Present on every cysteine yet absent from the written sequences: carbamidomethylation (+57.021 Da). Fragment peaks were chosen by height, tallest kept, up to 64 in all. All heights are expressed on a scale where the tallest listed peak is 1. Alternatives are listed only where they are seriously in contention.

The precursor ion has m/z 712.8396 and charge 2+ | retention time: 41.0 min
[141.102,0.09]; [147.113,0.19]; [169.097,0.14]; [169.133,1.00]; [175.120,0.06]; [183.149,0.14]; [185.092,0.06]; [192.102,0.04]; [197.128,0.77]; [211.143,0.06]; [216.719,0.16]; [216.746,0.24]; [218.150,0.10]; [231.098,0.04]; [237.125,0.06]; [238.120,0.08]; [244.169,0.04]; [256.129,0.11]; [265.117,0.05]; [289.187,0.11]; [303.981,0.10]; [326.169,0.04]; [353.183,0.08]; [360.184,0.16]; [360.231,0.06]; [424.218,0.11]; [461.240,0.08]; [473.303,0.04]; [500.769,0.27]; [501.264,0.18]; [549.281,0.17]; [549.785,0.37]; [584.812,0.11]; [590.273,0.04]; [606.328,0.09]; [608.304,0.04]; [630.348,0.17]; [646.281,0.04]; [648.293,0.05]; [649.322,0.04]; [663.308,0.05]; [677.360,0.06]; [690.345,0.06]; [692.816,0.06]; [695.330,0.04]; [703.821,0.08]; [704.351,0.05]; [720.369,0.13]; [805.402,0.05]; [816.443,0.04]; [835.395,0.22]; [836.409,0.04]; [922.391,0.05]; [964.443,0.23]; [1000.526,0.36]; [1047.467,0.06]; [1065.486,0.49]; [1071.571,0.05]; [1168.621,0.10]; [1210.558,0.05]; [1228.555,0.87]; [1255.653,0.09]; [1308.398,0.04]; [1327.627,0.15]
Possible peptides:
1. PVYTEDCSLAAAK (0.99)
PTMs: only the fixed ones | Precursor error: -0.5 ppm | Bonds covered: 10 of 12 | Precursor neutral mass: 1423.665 Da
Peak annotations: 169.133 a2, 1228.555 y11, 197.128 b2, 1065.486 y10, 964.443 y9, 835.395 y8, 147.113 y1, 1327.627 y12, 720.369 y7, 289.187 y3, 218.150 y2, 461.240 b4, 1047.467 y10-H2O, 237.125 YT-CO internal, 265.117 YT internal, 231.098 TE internal, 590.273 b5, 473.303 y5

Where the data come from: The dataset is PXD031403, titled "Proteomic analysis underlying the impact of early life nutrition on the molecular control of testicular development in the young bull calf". Organism of origin: Bos taurus. Sample conditions: material: testes parenchyma. Enzyme used for proteolysis: trypsin. Acquired on Q Exactive with HCD.